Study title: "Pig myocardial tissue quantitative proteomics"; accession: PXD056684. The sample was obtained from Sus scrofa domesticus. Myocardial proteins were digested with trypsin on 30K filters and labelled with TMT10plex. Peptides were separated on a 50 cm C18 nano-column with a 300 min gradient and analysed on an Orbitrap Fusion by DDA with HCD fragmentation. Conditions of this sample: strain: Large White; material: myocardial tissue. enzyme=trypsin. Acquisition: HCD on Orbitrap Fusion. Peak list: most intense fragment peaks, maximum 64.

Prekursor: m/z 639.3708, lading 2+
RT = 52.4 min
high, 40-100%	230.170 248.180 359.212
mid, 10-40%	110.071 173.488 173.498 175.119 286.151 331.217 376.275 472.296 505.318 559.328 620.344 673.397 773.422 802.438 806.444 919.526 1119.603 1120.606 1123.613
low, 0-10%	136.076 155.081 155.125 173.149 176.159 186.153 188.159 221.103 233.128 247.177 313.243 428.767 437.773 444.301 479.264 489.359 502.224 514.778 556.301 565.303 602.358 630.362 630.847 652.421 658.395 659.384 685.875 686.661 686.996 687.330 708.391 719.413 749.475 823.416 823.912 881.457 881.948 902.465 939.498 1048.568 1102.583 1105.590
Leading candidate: [TMT6plex]-EISVDEK[TMT6plex] - high
Mods: a TMT 6/10/11-plex tag on the N-terminus and a TMT 6/10/11-plex tag on K7 | Formula: C50[13C]8H98N10[15N]2O19 | Calculated monoisotopic mass: 1276.7280 Da | Error: -0.8 ppm | Matched intensity: 43% | Measured neutral mass: 1276.727 Da | Residues the ladder does not order: none
Ion assignments: intact tag at 230.170, a1 at 331.217, b1 at 359.212, y1 at 376.275, a2 at 444.301, b2 at 472.296, y2 at 505.318, b3 at 559.328, y3 at 620.344, precursor-H2O 2+ at 630.362, b4 at 658.395, y4 at 719.413, b5 at 773.422, y5 at 806.444, b6 at 902.465, y6 at 919.526